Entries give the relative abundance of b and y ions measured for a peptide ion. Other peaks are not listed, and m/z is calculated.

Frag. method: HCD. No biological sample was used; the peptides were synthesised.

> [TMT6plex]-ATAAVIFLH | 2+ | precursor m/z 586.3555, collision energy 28
156.077 100 y1
269.161 26 y2
416.229 10 y3
473.292 9 b3
529.313 3 y4
544.329 9 b4
643.398 41 b5
756.482 62 b6
903.550 77 b7
1016.634 60 b8

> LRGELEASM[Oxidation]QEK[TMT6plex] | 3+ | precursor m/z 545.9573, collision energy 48
253.163 33 y2++
270.192 10 b2
376.276 100 y1
385.214 18 b7++
456.257 50 b4
505.318 47 y2
569.341 30 b5
633.377 25 y3
698.383 65 b6
769.420 14 b7
856.452 12 b8

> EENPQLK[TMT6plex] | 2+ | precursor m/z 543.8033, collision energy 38
259.092 21 b2
357.739 83 y4++
373.135 5 b3
376.276 100 y1
489.360 93 y2
617.418 30 y3
714.471 85 y4
828.514 6 y5

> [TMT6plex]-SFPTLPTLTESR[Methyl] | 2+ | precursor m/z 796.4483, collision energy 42
189.135 38 y1
276.167 52 y2
317.202 100 b1
405.209 5 y3
464.271 49 b2
506.257 6 y4
561.323 4 b3
619.341 7 y5
662.371 28 b4
720.389 2 y6
775.455 23 b5
817.441 19 y7
930.525 4 y8
973.556 3 b7
1031.573 3 y9
1086.640 1 b8
1128.626 14 y10
1275.694 2 y11

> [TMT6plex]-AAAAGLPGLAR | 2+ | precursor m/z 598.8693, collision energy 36
175.119 14 y1
301.207 93 b1
342.214 14 y7++
359.240 7 y3
372.244 64 b2
443.282 64 b3
514.319 64 b4
571.340 100 b5
626.398 14 y6
683.420 29 y7
684.424 7 b6
754.457 21 y8
825.494 21 y9
838.498 21 b8
896.531 43 y10

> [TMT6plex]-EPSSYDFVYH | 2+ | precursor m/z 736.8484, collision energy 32
156.077 100 y1
319.140 62 y2
359.213 30 b1
418.208 6 y3
543.298 3 b3
565.277 4 y4
630.330 7 b4
793.393 3 b5
908.420 45 b6
1055.488 31 b7
1114.484 3 y9
1154.557 35 b8
1317.620 16 b9

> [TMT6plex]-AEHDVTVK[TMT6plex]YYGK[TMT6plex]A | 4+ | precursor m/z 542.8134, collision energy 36
284.158 27 b3++
301.207 3 b1
341.672 100 b4++
391.206 16 b5++
430.250 24 b2
441.730 8 b6++
446.931 19 b8+++
501.285 3 b9+++
504.334 20 y3
567.309 6 b3
594.363 25 y6++
643.897 20 y7++
667.398 12 y4
669.893 3 b8++
682.336 10 b4
694.421 49 y8++
743.955 14 y9++
751.424 1 b9++
781.404 2 b5
801.469 8 y10++
830.461 10 y5

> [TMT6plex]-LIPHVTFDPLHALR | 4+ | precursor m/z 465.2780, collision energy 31
175.119 10 y1
248.653 56 y4++
288.203 7 y2
305.195 6 y5++
343.254 1 b1
345.729 8 b4++
353.722 70 y6++
359.240 44 y3
395.263 3 b5++
411.235 9 y7++
445.787 24 b6++
456.338 9 b2
484.769 9 y8++
496.299 69 y4
500.624 2 b11+++
519.321 7 b7++
535.293 4 y9++
553.391 2 b3
576.834 100 b8++
584.827 1 y10++
609.383 8 y5
625.361 13 b9++
681.903 6 b10++
690.450 1 b4
706.436 20 y6
821.463 5 y7
968.531 5 y8

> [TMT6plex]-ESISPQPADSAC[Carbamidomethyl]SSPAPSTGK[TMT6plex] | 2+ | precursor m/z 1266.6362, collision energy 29
359.213 29 b1
376.276 14 y1
433.297 29 y2
446.245 29 b2
559.329 57 b3
646.361 86 b4
718.430 100 y5
871.472 71 b6
886.520 71 y7
973.552 14 y8
1154.589 57 b9
1220.614 14 y10
1378.683 43 y12
1661.800 29 y15

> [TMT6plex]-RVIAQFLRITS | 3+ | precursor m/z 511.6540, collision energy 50
106.050 11 y1
193.639 54 b1++
207.098 13 y2
243.174 9 b2++
299.716 10 b3++
335.234 13 b4++
386.271 15 b1
399.263 100 b5++
472.798 39 b6++
476.283 7 y4
485.340 8 b2
529.340 10 b7++
589.367 14 y5
598.424 8 b3
669.461 13 b4
736.435 11 y6
797.519 27 b5
864.494 6 y7
935.531 10 y8
944.588 6 b6

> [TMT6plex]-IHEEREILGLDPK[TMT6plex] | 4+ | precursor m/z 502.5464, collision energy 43
237.168 71 y2++
240.660 4 b2++
294.681 2 y3++
298.838 2 b5+++
305.182 2 b3++
341.852 14 b6+++
343.254 18 b1
369.703 3 b4++
376.276 100 y1
379.547 3 b7+++
436.249 1 b9+++
447.753 16 b5++
473.328 94 y2
480.313 7 b2
512.275 38 b6++
568.817 20 b7++
588.355 2 y3
609.356 7 b3
625.359 10 b8++
653.869 31 b9++
710.411 2 b10++
738.398 3 b4
767.925 3 b11++
1306.732 1 b9

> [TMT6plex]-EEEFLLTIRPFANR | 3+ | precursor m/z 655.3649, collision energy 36
175.119 64 y1
289.162 3 y2
302.664 7 y5++
359.213 16 b1
360.199 5 y3
380.714 2 y6++
437.256 6 y7++
487.780 5 y8++
488.255 16 b2
507.267 6 y4
544.322 4 y9++
600.864 3 y10++
604.320 89 y5
617.298 65 b3
674.398 19 y11++
680.887 21 b9++
738.920 12 y12++
760.421 2 y6
764.366 100 b4
802.948 9 b11++
803.441 26 y13++
838.466 12 b12++
877.450 77 b5
895.488 44 b13++
974.553 2 y8
990.535 24 b6
1087.637 2 y9
1091.582 12 b7
1204.666 2 b8